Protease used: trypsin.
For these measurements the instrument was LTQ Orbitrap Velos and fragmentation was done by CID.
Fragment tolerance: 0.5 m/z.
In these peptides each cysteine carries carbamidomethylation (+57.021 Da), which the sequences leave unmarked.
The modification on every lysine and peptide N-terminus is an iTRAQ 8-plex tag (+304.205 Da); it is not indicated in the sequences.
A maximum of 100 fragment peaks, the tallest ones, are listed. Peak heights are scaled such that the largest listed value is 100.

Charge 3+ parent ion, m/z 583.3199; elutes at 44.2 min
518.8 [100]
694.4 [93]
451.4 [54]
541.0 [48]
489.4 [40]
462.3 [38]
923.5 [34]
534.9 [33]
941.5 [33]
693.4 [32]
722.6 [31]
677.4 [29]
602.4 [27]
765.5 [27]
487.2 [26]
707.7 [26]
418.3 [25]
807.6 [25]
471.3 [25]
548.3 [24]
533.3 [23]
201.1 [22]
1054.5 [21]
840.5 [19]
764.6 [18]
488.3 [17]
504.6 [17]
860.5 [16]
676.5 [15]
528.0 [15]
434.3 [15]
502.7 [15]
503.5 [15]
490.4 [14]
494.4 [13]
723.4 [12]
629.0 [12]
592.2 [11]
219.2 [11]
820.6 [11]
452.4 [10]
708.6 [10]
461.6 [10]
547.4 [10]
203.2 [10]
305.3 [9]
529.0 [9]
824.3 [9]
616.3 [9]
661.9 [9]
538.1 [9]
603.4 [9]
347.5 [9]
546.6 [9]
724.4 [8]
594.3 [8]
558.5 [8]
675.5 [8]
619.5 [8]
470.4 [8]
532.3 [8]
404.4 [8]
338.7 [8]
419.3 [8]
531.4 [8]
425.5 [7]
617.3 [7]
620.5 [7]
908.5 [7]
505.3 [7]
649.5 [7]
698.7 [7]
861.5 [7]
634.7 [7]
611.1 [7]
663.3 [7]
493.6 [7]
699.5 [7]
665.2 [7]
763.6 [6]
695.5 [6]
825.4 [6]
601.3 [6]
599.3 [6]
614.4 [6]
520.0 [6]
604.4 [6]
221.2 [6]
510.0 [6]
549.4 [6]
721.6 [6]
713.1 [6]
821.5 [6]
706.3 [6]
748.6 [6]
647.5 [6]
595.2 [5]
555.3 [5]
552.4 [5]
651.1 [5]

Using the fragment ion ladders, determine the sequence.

The neutral mass is 1746.938 Da for the 3+ precursor at m/z 583.3199.

y ladder, starting at 19.018 for water plus a proton, read from the C-terminus:
y1 451.4: +432.4 = K(+304.21)
y3 694.4: +243.0 = possibly D + Q, or E + N, or G + W, or R + S
y4 807.6: +113.2 = L/I
y5 908.5: +100.9 = T
The last y ion falls 839.4 short of MH+, which corresponds to a stretch that the mass alone does not identify

b ladder from the N-terminus, baseline proton = 1.007:
b1 434.3: +433.3 = E with the terminal +304.21
b2 533.3: +99.0 = V
b3 693.4: +160.1 = C(+57.02)
b4 840.5: +147.1 = F
b5 941.5: +101.0 = T
b6 1054.5: +113.0 = L/I
What remains between the final b ion and the whole peptide (MH+, less water)? 675.4 = a stretch that the mass alone does not identify

That gives EVCFTL[243.0 Da]K; these steps do not settle the rest. I and L are not distinguished.

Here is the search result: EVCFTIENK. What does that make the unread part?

- EN: calculated 243.086, observed 243.0
Calculated mass 1746.944 Da; observed 1746.938 Da.

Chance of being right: 0.99
Fragment assignments: y4(2+) (404.4), b1 (434.3), y1 (451.4), y1 isotope (452.4), b5-18(2+) (462.3), b5(2+) (471.3), a2 (505.3), b6-18(2+) (518.8), b6(2+) (528.0), b2 (533.3), y2-18 (547.4), b7(2+) (592.2), y3-17 (677.4), b3 (693.4), y3 (694.4), y3 isotope (695.5), y4 (807.6), b4 (840.5), y5 (908.5), b5-18 (923.5), b5 (941.5), b6 (1054.5)